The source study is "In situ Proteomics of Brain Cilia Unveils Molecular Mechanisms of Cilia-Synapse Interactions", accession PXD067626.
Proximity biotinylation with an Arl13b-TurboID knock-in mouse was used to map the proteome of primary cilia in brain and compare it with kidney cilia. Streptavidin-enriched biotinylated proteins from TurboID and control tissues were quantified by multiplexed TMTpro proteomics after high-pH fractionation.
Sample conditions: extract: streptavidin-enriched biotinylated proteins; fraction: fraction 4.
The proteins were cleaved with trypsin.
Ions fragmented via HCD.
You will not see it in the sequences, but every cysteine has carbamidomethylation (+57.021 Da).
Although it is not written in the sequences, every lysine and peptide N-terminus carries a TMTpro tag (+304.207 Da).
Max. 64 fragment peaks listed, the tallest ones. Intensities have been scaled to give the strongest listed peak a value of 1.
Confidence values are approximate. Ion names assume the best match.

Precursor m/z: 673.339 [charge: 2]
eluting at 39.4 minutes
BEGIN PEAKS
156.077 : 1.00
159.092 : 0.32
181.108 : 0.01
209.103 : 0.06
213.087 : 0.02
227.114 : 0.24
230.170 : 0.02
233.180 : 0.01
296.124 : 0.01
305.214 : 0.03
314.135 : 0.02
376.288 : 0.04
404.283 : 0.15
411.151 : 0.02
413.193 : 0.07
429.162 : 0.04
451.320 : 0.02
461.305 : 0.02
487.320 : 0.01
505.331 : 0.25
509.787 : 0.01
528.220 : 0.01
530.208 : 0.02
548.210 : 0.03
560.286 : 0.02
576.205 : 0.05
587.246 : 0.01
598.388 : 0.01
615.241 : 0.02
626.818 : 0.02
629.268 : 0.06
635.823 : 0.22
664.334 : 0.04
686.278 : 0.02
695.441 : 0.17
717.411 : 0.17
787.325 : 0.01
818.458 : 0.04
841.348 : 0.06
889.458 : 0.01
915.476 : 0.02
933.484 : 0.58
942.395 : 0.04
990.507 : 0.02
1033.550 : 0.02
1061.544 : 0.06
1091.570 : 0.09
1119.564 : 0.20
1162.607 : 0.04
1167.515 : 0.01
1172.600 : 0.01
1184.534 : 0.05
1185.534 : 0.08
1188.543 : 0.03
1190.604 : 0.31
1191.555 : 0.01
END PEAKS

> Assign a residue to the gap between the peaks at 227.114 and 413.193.
A gap of 186.079 fits tryptophan (W), residue mass 186.079.

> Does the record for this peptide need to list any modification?
Negative.

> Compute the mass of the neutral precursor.
From (m/z − 1.00728) × 2 we get 1344.663 Da.

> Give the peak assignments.
y1 (156.08), b6 (933.48), imm W (159.09), b8 (1190.60), b2 (505.33), y2 (227.11), b7 (1119.56), b4 (717.41), b1 (404.28), a7 (1091.57), y3 (413.19), y7 (841.35), y2-H2O (209.10), y5 (629.27), internal-PDTD (429.16), a8 (1162.61), b5 (818.46), y8 (942.40), precursor-H2O^2 (664.33), a1 (376.29), cleaved tag (305.21), internal-PDTDWA (686.28), b6-H2O (915.48), internal-PD (213.09), internal-TPD (314.14), internal-PDTDW (615.24), b8-H2O (1172.60), y4 (528.22), b2-H2O (487.32), internal-TPD-H2O (296.12)

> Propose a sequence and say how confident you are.
VTPDTDWAH (0.99)

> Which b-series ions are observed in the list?
b1, b2, b4, b5, b6, b7 and b8.